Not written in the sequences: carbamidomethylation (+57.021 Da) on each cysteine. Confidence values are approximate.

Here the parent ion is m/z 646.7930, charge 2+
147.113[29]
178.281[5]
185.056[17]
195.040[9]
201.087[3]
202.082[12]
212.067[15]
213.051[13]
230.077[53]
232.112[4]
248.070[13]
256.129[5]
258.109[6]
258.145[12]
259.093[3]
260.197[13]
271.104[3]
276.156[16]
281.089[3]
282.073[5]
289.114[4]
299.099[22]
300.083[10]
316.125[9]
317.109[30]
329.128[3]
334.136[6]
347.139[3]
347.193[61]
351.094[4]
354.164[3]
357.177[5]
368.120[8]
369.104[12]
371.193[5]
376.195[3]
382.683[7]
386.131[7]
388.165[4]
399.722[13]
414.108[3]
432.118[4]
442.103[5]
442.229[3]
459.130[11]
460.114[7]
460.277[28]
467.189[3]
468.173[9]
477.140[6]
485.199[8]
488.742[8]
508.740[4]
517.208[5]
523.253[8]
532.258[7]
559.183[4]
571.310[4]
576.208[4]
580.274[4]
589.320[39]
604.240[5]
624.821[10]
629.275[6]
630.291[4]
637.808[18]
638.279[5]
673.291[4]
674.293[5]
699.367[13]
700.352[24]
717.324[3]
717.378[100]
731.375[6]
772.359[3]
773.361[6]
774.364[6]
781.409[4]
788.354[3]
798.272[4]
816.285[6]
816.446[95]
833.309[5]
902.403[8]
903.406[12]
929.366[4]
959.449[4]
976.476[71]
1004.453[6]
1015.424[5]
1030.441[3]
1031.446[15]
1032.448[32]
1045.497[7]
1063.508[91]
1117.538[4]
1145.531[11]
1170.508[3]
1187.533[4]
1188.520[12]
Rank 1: DNSCVQEIAEK
ID confidence: confident, 99%
Could also be: none
Modifications: only the fixed ones; Calculated monoisotopic mass: 1291.5714 Da; Precursor mass error: +0.0 ppm; Matched intensity: 71%; Cleavages seen: 9 of 10; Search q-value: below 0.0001; Species: Homo sapiens; Precursor neutral mass: 1291.571 Da; Stretches of unproven order: D1-N2
Fragment ions:
mz,ion
147.113,y1+
201.087,int. AE
202.082,a2+
212.067,b2-H2O+
213.051,b2-NH3+
230.077,b2+
248.070,int. SC
258.109,int. QE
258.145,y2-H2O+
276.156,y2+
289.114,a3+
299.099,b3-H2O+
300.083,b3-NH3+
317.109,b3+
329.128,int. SCV-H2O
347.139,int. SCV
347.193,y3+
357.177,int. VQE
371.193,int. QEI
388.165,int. CVQ
399.722,y7-H2O++
442.229,int. QEIA
459.130,b4-H2O+
460.114,b4-NH3+
460.277,y4+
477.140,b4+
488.742,y8++
517.208,int. CVQE
523.253,y9-H2O++
532.258,y9++
559.183,b5-NH3+
571.310,y5-H2O+
576.208,b5+
580.274,y10-H2O++
589.320,y5+
638.279,precursor-NH3++
699.367,y6-H2O+
700.352,y6-NH3+
717.378,y6+
816.285,b7-NH3+
816.446,y7+
833.309,b7+
929.366,b8-NH3+
959.449,y8-NH3+
976.476,y8+
1045.497,y9-H2O+
1063.508,y9+

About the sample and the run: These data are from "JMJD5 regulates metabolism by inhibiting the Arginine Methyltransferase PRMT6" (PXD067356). Organisms in this study: Homo sapiens and Mus musculus. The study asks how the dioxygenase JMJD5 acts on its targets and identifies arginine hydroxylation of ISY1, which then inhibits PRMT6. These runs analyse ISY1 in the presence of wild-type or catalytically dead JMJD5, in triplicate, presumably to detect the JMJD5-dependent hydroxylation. Conditions of this sample: genotype: JMJD5 wild type. Protease: trypsin. Tandem mass spectra were obtained on Orbitrap Fusion Lumos by means of HCD fragmentation.